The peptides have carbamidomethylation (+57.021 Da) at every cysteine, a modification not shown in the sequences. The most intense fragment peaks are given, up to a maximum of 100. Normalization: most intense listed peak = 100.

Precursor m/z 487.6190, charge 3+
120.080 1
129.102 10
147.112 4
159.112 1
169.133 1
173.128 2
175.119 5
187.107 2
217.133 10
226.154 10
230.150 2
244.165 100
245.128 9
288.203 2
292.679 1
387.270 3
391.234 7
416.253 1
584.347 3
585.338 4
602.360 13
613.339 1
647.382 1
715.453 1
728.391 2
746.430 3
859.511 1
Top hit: TKSVVSGSINTVLR (confidence 0.99)
Elemental formula: C62H113N19O21
Error: -0.5 ppm
Intensity explained: 20%
Cleavages seen: 7 of 13
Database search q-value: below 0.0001
Assigned peaks:
175.119	y1
230.150	b2
288.203	y2
292.679	b6-18^2+
387.270	y3
416.253	b4
584.347	b6-18
585.338	y5-17
602.360	b6
715.453	y6
728.391	b8-18
859.511	y8

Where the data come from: The digestion used trypsin. Measurements were performed with Orbitrap Exploris 480 as the instrument.